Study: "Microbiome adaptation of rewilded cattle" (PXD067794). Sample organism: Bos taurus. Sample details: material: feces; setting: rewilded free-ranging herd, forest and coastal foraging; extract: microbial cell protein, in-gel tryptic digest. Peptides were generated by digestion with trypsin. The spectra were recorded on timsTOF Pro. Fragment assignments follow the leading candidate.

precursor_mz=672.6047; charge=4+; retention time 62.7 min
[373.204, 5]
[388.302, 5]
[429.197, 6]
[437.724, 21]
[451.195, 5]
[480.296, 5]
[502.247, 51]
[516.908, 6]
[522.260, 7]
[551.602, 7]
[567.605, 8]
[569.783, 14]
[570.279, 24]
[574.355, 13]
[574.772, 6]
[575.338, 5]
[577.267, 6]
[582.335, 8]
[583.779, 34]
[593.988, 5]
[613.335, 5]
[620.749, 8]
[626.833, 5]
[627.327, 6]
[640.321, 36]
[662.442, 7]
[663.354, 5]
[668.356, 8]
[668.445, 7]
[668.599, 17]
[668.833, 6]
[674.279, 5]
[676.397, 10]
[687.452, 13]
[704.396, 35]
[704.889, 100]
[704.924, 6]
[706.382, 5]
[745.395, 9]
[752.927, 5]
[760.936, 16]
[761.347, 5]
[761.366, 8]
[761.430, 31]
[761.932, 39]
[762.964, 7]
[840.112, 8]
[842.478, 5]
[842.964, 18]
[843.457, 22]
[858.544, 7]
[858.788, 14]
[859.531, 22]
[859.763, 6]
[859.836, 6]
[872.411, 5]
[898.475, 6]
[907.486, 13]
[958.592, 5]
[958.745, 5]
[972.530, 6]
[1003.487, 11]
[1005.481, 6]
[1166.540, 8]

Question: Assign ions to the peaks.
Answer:
704.889: y13(2+)
502.247: b9(2+)
761.932: y14(2+) iso1
640.321: b11(2+)
583.779: b10(2+)
761.430: y14(2+)
859.531: y8
437.724: b8(2+)
842.964: y15(2+)
858.788: y23(3+)
907.486: y16(2+)
574.355: y5
687.452: y6
1003.487: b9
745.395: b7
582.335: b6
668.356: precursor-NH3(4+)
1166.540: b10
574.772: b10-H2O(2+)
898.475: y16-H2O(2+)
668.833: b12(2+)
958.592: y9
752.927: y14-NH3(2+)
373.204: b7(2+)

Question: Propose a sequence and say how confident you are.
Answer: LGGRPTYEEYLGTEYVTAIAN(+0.98)LKK
How sure: high, 95%